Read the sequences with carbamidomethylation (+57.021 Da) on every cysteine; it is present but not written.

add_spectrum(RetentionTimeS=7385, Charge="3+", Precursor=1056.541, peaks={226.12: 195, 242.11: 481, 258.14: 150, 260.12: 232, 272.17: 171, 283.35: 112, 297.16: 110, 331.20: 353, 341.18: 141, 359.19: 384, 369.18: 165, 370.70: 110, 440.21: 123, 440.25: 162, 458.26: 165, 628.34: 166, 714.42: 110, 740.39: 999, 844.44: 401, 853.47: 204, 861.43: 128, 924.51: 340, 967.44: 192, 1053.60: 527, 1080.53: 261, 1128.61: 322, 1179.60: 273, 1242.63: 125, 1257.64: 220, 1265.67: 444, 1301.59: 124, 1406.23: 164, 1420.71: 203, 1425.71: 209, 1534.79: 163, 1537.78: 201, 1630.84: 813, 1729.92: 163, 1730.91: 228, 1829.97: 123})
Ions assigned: 242.11 = b3-H2O; 258.14 = int TGV; 260.12 = b3; 331.20 = a4; 341.18 = b4-H2O; 359.19 = b4; 370.70 = y6^2; 440.25 = b5-H2O; 458.26 = b5; 740.39 = y6; 853.47 = y7; 924.51 = y8; 1128.61 = y10; 1257.64 = y11; 1420.71 = y12; 1537.78 = b16; 1630.84 = y14; 1729.92 = y15; 1730.91 = y15 isotope
Best hit: TTGVVLDSGDGVTHVVPIYEGFAIPHSIMR, strong, 90%
Theoretical neutral mass: 3166.6121 Da
Share of listed intensity explained: 58%
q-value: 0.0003
Protein: Beta-centractin (actr1b, A0A8P4K144)
Protein's organism: Dicentrarchus labrax
Measured neutral mass: 3166.601 Da
Order not shown by the fragments: T1-G3, L6-V15, P17-I18, G21-F22, P25-R30

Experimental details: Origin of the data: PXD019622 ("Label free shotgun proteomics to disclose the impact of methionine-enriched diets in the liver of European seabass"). Source organism: Dicentrarchus labrax. Sample conditions: material: liver; time: 85 days of feeding. The peptides come from proteins digested with trypsin. The measurements were made on Q Exactive.